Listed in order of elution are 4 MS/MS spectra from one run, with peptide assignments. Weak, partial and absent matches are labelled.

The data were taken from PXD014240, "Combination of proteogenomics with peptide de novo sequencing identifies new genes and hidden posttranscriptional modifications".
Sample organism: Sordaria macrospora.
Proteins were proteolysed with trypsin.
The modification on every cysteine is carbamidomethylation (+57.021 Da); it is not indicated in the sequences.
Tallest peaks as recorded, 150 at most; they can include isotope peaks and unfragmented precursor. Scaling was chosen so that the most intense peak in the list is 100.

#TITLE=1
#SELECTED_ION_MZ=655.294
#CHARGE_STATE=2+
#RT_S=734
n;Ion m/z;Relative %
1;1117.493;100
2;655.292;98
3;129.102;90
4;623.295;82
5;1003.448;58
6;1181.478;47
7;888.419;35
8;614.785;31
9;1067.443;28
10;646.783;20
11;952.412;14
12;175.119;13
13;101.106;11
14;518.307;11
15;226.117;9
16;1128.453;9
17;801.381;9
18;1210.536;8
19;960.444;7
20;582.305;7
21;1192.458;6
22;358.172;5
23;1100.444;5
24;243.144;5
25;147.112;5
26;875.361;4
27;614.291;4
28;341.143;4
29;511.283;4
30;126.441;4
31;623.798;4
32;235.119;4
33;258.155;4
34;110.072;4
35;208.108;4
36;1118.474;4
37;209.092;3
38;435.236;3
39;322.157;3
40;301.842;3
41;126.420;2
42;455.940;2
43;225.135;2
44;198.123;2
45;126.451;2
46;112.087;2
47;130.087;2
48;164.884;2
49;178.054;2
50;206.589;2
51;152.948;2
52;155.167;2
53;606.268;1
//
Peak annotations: a1 (101.106), imm(R-NH3) (112.087), y1 (175.119), b2-H2O (225.135), b2-NH3 (226.117), b2 (243.144), y2-CH4SO (258.155), y2 (322.157), b3-NH3 (341.143), b3 (358.172), y3 (435.236), y4-CH4SO (518.307), y4 (582.305), p-CH4SO 2+ (623.295), p-CH4SO 2+ iso1 (623.798), p-NH3 2+ (646.783), p 2+ (655.292), y7-CH4SO (801.381), b8 (875.361), y8-CH4SO (888.419), y8 (952.412), y9-CH4SO (1003.448), y9 (1067.443), y10-CH4SO (1117.493), y10 (1181.478)
Call: KNDSN[Ammonia-loss]GEFIM[Oxidation]R
P(correct): 70%
Neutral mass: 1308.573 Da

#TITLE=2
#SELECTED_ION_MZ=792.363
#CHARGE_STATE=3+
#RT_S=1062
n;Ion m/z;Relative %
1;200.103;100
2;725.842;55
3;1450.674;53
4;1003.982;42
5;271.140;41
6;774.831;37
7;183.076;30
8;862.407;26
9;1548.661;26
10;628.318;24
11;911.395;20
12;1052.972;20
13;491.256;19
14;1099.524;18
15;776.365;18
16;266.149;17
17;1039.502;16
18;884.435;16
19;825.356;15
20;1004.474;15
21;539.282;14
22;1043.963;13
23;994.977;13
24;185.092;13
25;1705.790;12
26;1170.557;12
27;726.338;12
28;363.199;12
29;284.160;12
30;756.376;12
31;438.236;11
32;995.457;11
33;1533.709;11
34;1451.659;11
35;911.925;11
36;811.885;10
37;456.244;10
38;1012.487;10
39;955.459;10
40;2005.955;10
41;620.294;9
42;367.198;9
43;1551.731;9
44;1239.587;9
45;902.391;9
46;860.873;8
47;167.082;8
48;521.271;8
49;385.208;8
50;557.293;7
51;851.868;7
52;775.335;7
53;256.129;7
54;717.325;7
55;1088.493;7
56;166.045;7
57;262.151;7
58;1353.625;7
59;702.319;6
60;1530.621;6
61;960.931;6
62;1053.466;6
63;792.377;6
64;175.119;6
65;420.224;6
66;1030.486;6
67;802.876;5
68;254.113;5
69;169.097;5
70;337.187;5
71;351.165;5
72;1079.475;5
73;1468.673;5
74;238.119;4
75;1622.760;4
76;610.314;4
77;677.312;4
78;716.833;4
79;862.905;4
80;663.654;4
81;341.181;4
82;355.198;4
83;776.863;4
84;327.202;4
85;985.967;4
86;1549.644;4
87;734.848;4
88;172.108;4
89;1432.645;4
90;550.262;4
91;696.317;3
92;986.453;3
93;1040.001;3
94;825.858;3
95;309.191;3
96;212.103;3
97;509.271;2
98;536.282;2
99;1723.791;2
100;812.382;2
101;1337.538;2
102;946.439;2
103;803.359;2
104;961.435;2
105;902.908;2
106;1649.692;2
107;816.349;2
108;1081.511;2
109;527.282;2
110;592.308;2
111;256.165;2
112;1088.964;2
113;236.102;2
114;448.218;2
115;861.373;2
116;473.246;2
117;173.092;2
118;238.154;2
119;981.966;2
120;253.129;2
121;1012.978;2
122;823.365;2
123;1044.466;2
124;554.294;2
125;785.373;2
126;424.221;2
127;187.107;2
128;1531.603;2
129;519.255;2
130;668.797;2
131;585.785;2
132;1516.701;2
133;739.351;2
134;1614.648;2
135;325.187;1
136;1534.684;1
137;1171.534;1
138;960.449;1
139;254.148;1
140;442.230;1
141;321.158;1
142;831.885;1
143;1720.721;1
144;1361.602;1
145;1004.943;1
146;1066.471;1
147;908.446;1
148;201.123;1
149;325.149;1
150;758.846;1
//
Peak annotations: internal-PS-H2O (167.082), internal-AP (169.097), a2 (172.108), internal-TA (173.092), y1 (175.119), b2-NH3 (183.076), internal-PS (185.092), internal-SV (187.107), b2 (200.103), internal-VT (201.123), internal-PN (212.103), internal-APS-H2O (238.119), b3-H2O (253.129), b3-NH3 (254.113), internal-APS (256.129), y2 (262.151), internal-PSV-H2O (266.149), b3 (271.140), internal-PSV (284.160), b4-NH3 (351.165), internal-APSV (355.198), y3 (363.199), internal-PSVT (385.208), internal-PSVTA (456.244), y4-H2O (473.246), y4 (491.256), b6-H2O (536.282), y9 2+ (550.262), b6 (554.294), internal-PSVTAT (557.293), y10 2+ (585.785), y11-H3PO4 2+ (620.294), y5 (628.318), y12-H3PO4 2+ (677.312), y19 3+ (702.319), y13-H3PO4 2+ (725.842), y13-H3PO4 2+ iso1 (726.338), y6-NH3 (739.351), y6 (756.376), y13 2+ (774.831), y13 2+ iso1 (775.335), y14-H3PO4 2+ (776.365), y14-H3PO4 2+ iso1 (776.863), y15-H3PO4 2+ (811.885), y15-H3PO4 2+ iso1 (812.382), y14-H2O 2+ (816.349), y14 2+ (825.356), y14 2+ iso1 (825.858), y15-H2O 2+ (851.868), y15 2+ (860.873), y15 2+ iso1 (861.373), y16-H3PO4 2+ (862.407), y16-H3PO4 2+ iso1 (862.905), y7 (884.435), y16-H2O 2+ (902.391), y16 2+ (911.395), y18-H3PO4 2+ (955.459), y17 2+ (960.931), y17 2+ iso1 (961.435), y8-NH3 (995.457), y19-H3PO4 2+ (1003.982), y8 (1012.487), y20-H3PO4 2+ (1039.502), y20-H3PO4 2+ iso1 (1040.001), y19-H2O 2+ (1043.963), y19-H2O 2+ iso1 (1044.466), y19 2+ (1052.972), y19 2+ iso1 (1053.466), y20-H2O 2+ (1079.475), y9-H2O (1081.511), y20 2+ (1088.493), y9 (1099.524), y10 (1170.557), y11-H3PO4 (1239.587), y12-H3PO4 (1353.625), y13-H3PO4 (1450.674), y13 (1548.661), y14-H3PO4 (1551.731), y15-H3PO4 (1622.760), y14 (1649.692), y15 (1720.721)
Call: AQAPSVTATPNS[Phospho]ASQQQHQTSR
P(correct): 99%
Monoisotopic mass: 2374.0663 Da
Intensity explained: 77%
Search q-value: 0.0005
Neutral mass: 2374.067 Da

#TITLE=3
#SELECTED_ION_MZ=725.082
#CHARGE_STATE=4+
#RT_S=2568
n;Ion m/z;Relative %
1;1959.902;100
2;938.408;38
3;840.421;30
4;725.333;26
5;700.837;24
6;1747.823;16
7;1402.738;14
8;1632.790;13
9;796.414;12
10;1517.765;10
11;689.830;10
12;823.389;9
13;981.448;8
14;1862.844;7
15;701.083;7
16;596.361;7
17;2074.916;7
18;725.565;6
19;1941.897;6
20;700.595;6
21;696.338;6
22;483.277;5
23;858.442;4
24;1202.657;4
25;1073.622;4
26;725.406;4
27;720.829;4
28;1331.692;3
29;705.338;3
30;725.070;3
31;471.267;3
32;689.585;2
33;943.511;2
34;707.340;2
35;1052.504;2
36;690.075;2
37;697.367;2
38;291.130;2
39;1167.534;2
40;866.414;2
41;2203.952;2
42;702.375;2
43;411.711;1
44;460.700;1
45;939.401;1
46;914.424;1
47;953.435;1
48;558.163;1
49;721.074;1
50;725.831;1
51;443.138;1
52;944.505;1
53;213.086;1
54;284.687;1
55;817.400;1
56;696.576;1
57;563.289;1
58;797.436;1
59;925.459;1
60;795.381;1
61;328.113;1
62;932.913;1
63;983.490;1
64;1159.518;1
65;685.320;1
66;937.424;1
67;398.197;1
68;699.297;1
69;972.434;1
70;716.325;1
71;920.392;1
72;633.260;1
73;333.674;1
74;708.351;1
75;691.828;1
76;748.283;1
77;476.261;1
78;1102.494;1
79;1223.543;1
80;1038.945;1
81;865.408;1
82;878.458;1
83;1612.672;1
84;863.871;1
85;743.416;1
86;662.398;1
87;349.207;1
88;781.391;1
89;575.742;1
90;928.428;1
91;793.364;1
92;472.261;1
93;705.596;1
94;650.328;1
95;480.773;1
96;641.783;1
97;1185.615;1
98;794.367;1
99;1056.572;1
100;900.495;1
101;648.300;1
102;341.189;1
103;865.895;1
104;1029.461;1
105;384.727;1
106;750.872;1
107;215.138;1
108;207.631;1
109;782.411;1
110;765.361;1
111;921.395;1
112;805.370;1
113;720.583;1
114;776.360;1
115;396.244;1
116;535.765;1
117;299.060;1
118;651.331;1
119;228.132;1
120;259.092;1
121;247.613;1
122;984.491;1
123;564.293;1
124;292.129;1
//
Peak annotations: b3 2+ (207.631), internal-DP (213.086), internal-EE (259.092), b4 2+ (291.130), internal-DPD (328.113), internal-SRP (341.189), b3-H2O (396.244), internal-DPDD (443.138), b7-H2O 2+ (460.700), y5 (471.267), y9-NH3 2+ (472.261), y9 2+ (480.773), b4-H3PO4 (483.277), internal-PDDDD (558.163), b9 2+ (575.742), b5-H3PO4 (596.361), b10 2+ (633.260), b11-H3PO4 2+ (641.783), y7-NH3 (697.367), b12-H3PO4 2+ (699.297), p-H3PO4 4+ (700.595), p-H2O 4+ (720.583), p-NH3 4+ (720.829), p-NH3 4+ iso1 (721.074), b12 2+ (748.283), y14-NH3 2+ (750.872), a6 (795.381), b6-H2O (805.370), b6 (823.389), b7-H3PO4 (840.421), b15-H3PO4 2+ (863.871), y16-H2O 2+ (865.408), y16-NH3 2+ (865.895), b7-H2O (920.392), b7-H2O iso1 (921.395), b7 (938.408), y9-NH3 (943.511), y19-NH3 2+ (1029.461), b9-H3PO4 (1052.504), y10-NH3 (1056.572), y10 (1073.622), y20 2+ (1102.494), b10-H3PO4 (1167.534), y11-NH3 (1185.615), y11 (1202.657), y12 (1331.692), y13 (1402.738), y14 (1517.765), y15 (1632.790), y16 (1747.823), y17 (1862.844), y18-H2O (1941.897), y18 (1959.902), y19 (2074.916), y20 (2203.952)
Call: RRTS[Phospho]IEDPDDDDAEEIFVSRPAGAR
P(correct): 60%
Next best: RRT[Phospho]SIEDPDDDDAEEIFVSRPAGAR (15%)
Neutral mass: 2896.299 Da

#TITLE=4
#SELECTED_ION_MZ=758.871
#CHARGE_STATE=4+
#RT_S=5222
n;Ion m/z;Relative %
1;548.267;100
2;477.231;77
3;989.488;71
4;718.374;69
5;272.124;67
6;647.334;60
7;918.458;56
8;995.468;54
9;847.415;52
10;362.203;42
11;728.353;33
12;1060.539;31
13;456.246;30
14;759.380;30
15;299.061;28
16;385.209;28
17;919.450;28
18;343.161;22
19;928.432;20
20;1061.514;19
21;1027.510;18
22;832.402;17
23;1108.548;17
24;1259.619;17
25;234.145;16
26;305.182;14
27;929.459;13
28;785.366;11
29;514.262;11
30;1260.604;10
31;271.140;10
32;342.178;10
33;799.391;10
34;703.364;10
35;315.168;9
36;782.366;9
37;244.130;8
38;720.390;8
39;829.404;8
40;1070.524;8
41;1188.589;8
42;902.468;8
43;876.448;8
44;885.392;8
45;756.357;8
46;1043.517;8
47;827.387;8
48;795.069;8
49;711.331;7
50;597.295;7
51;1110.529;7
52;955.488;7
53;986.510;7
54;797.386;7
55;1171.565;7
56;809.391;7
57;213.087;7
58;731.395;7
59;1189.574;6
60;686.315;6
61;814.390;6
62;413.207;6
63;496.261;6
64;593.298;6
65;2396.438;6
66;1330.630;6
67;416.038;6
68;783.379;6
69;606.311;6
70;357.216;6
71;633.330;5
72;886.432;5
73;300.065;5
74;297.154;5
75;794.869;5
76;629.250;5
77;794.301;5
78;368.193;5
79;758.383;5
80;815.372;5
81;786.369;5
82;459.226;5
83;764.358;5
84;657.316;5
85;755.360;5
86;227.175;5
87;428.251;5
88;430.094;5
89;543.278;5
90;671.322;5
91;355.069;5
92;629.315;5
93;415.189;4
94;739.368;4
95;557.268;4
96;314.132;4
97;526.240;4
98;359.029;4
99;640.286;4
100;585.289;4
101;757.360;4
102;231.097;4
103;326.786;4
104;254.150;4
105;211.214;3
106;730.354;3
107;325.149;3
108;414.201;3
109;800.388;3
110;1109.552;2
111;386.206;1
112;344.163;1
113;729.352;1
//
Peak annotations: internal-TE-H2O (213.087), internal-TE (231.097), y2 (234.145), a3 (244.130), internal-AAQ (271.140), b3 (272.124), y3 (305.182), y7-H2O 2+ (315.168), internal-AAAQ (342.178), internal-AAAE (343.161), internal-AAAE iso1 (344.163), a4 (357.216), y4 (362.203), b4 (385.209), internal-IASN (386.206), a5 (428.251), b5 (456.246), y5-H2O (459.226), y5 (477.231), b6 (543.278), y6 (548.267), b7-NH3 (640.286), y7 (647.334), b7 (657.316), b8-NH3 (711.331), y8 (718.374), b8 (728.353), b8 iso1 (729.352), b9-NH3 (782.366), b9 (799.391), b9 iso1 (800.388), y9-H2O (829.404), y9 (847.415), y10 (918.458), b10 (928.432), y11 (989.488), b11 (1027.510), y12 (1060.539), y24-H2O 2+ (1108.548), b12-H2O (1110.529), y13-NH3 (1171.565), y13 (1188.589), y14 (1259.619)
Call: AAEIASNAAEVTTETATAAAQAAAEAVAN[Deamidated]GASK
P(correct): 99%
Monoisotopic mass: 3031.4582 Da
Intensity explained: 64%
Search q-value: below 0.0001
Neutral mass: 3031.455 Da